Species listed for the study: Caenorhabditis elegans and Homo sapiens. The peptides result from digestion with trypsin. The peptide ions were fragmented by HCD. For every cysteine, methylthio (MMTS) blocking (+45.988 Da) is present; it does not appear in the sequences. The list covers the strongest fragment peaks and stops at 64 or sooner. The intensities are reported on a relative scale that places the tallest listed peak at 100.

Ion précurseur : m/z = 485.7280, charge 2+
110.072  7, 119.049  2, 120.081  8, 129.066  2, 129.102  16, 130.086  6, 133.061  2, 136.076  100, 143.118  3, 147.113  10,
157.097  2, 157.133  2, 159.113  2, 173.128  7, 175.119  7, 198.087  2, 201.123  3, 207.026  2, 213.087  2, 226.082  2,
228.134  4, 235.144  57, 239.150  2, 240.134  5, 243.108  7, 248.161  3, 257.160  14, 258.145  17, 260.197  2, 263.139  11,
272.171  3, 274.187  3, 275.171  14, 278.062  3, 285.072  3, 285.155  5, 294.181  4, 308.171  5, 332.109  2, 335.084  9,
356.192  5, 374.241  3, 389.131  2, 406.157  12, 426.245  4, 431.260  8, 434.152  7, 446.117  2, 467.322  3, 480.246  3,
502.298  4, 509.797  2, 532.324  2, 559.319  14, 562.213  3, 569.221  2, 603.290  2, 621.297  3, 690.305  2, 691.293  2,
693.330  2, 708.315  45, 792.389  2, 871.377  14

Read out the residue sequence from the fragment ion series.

The precursor, m/z 485.7280 with charge state 2+, has neutral mass 969.441 Da.

y-ion ladder, read starting at the C-terminus, from H2O plus a proton (19.018):
y1 147.113: +128.095 = K
y2 275.171: +128.058 = Q
y3 374.241: +99.070 = V
y4 431.260: +57.019 = G
y5 502.298: +71.038 = A
y6 559.319: +57.021 = G
y7 708.315: +148.996 = C(+45.99)
y8 871.377: +163.062 = Y
Delta mass, final y ion to intact peptide (MH+): 99.07 = V

Calculated mass 969.441 Da; matched peptide VYCGAGVQK.

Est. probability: 99%
Explained peaks:
129.07	GA internal
129.10	y1-H2O
130.09	y1-NH3
136.08	Imm-Y
147.11	y1
157.10	GV internal
207.03	CG internal
228.13	VQ internal
235.14	a2
257.16	y2-H2O
258.15	y2-NH3
263.14	b2
275.17	y2
278.06	CGA internal
285.16	GVQ internal
335.08	CGAG internal
356.19	AGVQ internal
374.24	y3
431.26	y4
502.30	y5
559.32	y6
691.29	y7-NH3
708.32	y7
871.38	y8